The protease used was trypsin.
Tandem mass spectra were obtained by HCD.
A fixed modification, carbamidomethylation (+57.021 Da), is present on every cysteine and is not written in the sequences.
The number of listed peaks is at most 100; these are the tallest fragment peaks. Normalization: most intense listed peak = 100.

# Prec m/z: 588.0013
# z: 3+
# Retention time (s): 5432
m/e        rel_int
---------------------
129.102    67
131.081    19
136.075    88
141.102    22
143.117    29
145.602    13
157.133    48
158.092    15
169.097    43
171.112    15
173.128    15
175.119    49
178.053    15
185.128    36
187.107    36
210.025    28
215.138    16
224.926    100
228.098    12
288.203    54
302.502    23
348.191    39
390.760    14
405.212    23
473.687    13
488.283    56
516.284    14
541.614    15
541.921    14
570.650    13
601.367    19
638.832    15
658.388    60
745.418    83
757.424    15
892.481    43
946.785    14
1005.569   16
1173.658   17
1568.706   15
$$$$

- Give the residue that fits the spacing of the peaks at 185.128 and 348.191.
  The interval measures 163.063 and matches tyrosine (Y), residue mass 163.063.

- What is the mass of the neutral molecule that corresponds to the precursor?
  1760.982 Da, which is the difference m/z − 1.00728 multiplied by 3.

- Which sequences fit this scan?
  1) LAYLQPALFSGLAELR - confident

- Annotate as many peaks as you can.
  136.08 (Y immonium), 141.10 (internal-PA-CO), 143.12 (internal-GL-CO), 157.13 (a2), 158.09 (y1-NH3), 169.10 (internal-PA), 171.11 (internal-GL), 175.12 (y1), 185.13 (b2), 288.20 (y2), 348.19 (b3), 405.21 (internal-YLQ), 488.28 (y4), 516.28 (internal-PALFS), 601.37 (y5), 658.39 (y6), 745.42 (y7), 757.42 (b7), 892.48 (y8), 1005.57 (y9), 1173.66 (y11)

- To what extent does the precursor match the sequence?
  The error is -0.2 ppm, given a calculated m/z of 588.0014.